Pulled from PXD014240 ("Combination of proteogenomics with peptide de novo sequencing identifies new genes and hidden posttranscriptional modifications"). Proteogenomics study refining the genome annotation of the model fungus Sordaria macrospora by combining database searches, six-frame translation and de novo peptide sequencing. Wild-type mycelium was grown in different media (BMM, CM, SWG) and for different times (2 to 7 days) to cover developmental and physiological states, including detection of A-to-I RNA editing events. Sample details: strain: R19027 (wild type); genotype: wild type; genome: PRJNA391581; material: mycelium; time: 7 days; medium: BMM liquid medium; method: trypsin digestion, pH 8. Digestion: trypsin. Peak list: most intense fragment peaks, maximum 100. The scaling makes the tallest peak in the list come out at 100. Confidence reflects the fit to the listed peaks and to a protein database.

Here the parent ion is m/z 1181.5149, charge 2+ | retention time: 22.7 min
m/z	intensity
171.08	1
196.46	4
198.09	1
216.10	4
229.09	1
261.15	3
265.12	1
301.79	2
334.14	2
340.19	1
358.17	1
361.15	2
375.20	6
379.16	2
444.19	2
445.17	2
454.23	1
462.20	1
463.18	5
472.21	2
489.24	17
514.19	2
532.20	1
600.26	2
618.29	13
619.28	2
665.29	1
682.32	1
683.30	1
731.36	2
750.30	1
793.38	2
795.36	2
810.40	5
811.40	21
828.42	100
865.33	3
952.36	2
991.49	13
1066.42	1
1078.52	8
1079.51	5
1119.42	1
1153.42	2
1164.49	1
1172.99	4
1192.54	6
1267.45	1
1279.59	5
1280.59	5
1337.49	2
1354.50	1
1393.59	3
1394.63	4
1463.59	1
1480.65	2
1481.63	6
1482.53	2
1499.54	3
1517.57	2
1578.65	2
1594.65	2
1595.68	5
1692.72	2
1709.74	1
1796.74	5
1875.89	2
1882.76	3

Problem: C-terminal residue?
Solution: The residue is lysine (K).

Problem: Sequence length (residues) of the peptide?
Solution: A total of 21 residues.

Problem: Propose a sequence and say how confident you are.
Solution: QSYTSSNNSNSNSYPLENNNK, probability 0.99

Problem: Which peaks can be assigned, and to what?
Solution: 198.09 b2-H2O; 216.10 b2; 229.09 internal-NN; 261.15 y2; 265.12 internal-YT; 340.19 internal-PLE; 358.17 y3-NH3; 361.15 b3-H2O; 375.20 y3; 379.16 b3; 454.23 internal-PLEN; 462.20 b4-H2O; 463.18 b4-NH3; 472.21 y4-NH3; 489.24 y4; 618.29 y5; 682.32 internal-PLENNN; 731.36 y6; 750.30 b7-H2O; 810.40 y7-H2O; 811.40 y7-NH3; 828.42 y7; 865.33 b8-NH3; 952.36 b9-NH3; 991.49 y8; 1066.42 b10-NH3; 1078.52 y9; 1153.42 b11-NH3; 1172.99 parent-NH3++; 1192.54 y10; 1279.59 y11; 1280.59 y11 13C; 1354.50 b13-NH3; 1480.65 y13; 1517.57 b14-NH3

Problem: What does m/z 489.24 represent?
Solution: The peak at m/z 489.24 is assigned to y4, which represents the last 4 residues (NNNK), charge 1+.